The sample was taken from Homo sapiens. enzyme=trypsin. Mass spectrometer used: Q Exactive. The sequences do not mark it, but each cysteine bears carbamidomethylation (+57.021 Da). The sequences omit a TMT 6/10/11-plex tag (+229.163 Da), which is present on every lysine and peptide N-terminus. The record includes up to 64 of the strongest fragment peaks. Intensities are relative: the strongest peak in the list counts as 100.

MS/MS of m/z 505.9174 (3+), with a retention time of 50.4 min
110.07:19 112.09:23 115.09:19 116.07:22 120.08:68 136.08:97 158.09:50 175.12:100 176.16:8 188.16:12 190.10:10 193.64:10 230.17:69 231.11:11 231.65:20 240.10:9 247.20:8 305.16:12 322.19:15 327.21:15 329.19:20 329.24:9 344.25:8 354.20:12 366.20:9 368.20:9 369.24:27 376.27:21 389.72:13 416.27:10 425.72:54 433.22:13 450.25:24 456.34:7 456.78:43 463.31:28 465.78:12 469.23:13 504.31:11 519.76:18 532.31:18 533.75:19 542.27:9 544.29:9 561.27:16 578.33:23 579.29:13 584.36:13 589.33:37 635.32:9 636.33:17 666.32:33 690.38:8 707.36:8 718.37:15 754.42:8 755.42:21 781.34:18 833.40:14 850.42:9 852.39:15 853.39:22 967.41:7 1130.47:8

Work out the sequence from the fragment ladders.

The precursor at m/z 505.9174 with charge 3+ has a neutral mass of 1514.730 Da.

y ladder, read from the C-terminal end, beginning with water plus a proton (19.018):
y1 175.12: +156.10 = R
y2 322.19: +147.07 = F
y3 450.25: +128.06 = Q
y4 579.29: +129.04 = E
y5 666.32: +87.03 = S
y6 781.34: +115.02 = D
y? 967.41: +186.07 = a gap consistent with W, or A + D, or E + G
y? 1130.47: +163.06 = Y
Subtract the last y ion from the whole peptide (MH+): 385.27 = R with the terminal +229.16

Result: RY[186.07]DSEQFR, incomplete where a mass is shown.

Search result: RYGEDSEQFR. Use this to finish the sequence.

- GE: calculated 186.064, observed 186.07
Peptide mass: 1514.732 Da (calculated).

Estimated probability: 0.99
Labelled peaks:
- 175.12: y1
- 136.08: imm(Y)
- 230.17: whole tag
- 120.08: imm(F)
- 425.72: b5^2+
- 158.09: y1-NH3
- 589.33: b3-NH3
- 666.32: y5
- 450.25: y3
- 112.09: imm(R-NH3)
- 533.75: b7^2+
- 532.31: b2-NH3
- 781.34: y6
- 561.27: y4-H2O
- 718.37: b4-NH3
- 322.19: y2
- 833.40: b5-NH3
- 579.29: y4
- 433.22: y3-NH3
- 469.23: b6^2+
- 305.16: y2-NH3
- 193.64: b1^2+
- 368.20: b4^2+
- 850.42: b5
- 1130.47: y9
- 967.41: y8